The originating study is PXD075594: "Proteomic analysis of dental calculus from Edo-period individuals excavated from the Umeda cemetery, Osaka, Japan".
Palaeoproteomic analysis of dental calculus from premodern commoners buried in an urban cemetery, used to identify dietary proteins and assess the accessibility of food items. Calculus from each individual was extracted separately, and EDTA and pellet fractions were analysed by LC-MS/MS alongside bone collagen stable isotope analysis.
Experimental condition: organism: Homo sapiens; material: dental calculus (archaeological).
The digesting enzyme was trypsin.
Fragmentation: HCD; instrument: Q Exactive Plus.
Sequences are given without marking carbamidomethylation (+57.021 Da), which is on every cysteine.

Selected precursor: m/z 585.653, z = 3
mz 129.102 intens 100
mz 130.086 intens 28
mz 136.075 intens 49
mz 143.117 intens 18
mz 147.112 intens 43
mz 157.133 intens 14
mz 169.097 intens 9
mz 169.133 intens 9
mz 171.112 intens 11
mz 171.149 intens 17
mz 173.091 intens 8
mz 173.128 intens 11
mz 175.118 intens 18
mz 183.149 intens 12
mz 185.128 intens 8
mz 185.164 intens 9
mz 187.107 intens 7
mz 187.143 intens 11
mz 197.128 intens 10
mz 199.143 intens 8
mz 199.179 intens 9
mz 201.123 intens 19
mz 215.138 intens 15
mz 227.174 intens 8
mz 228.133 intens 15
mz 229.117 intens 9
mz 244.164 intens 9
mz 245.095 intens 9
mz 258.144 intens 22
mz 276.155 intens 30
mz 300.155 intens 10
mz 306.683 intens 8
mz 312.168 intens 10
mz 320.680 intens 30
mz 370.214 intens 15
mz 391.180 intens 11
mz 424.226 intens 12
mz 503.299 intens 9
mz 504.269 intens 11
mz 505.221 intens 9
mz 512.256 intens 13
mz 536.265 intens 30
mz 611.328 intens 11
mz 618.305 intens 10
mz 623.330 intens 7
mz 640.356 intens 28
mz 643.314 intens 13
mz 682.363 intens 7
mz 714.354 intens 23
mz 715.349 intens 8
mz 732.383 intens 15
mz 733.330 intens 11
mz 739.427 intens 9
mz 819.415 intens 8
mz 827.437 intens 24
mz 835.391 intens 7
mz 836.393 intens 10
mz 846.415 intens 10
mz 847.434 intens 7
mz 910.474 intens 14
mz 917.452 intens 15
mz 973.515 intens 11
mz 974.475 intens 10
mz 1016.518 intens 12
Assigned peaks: 147.112 y1; 276.155 y2; 391.180 y3; 505.221 y4; 618.305 y5; 733.330 y6; 846.415 y7; 917.452 y8; 1016.518 y9; 503.299 b5; 640.356 b6; 320.680 b6^2; 739.427 b7; 370.214 b7^2; 129.102 y1-18; 130.086 y1-17; 258.144 y2-18; 623.330 b6-17; 312.168 b6-17^2; 300.155 int. AID
Putative peptide: KVFGAHVVAIDINDEK, probability 99%
Elemental formula: C79H127N21O24
Theoretical neutral mass: 1753.9363 Da
Share of listed intensity explained: 43%
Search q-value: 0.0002
Neutral mass: 1753.937 Da
Residues whose order the peaks leave open: K1-A5
Probably mixed in: VPM[Oxidation]LAAYAYR (2+), giving 175.118 y1; 197.128 b2; 643.314 y5; 714.354 y6; 827.437 y7; 974.475 y8